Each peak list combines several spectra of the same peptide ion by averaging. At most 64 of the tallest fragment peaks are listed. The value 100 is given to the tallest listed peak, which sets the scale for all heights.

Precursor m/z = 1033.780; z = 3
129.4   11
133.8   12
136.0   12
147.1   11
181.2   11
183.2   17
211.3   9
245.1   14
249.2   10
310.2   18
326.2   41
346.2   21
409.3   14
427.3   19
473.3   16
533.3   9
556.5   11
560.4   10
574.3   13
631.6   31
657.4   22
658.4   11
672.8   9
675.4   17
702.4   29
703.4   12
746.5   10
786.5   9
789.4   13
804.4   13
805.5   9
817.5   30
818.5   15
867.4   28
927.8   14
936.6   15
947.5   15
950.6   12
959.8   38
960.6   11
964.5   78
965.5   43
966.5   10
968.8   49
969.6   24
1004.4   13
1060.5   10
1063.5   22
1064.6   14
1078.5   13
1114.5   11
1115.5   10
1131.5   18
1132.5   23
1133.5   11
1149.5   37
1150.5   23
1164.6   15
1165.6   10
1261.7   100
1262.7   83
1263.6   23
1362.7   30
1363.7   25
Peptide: ANC(+57.02)PM(+15.99)SGGTSLAPLDTM(+15.99)TPTVFDN(+0.98)DYYK
Reliability: favoured
Other candidates: AN(+0.98)C(+57.02)PM(+15.99)SGGTSLAPLDTM(+15.99)TPTVFDNDYYK, outside chance
Same sequence; the site is what is uncertain.
Annotated peaks for the leading candidate: 136.0 immonium Y | 147.1 y1 | 310.2 y2 | 346.2 b3 | 473.3 y3 | 703.4 y5 | 786.5 b16-18^2 | 947.5 y7-18 | 968.8 y16^2 | 1004.4 y17^2 | 1132.5 b22-18^2 | 1165.6 y9 | 1262.7 y10 | 1263.6 y10 M+1 | 1363.7 y11

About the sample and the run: The analysed material came from Zea mays. Fragmentation type: HCD. Low-resolution MS/MS; allow 0.5 m/z on fragment masses.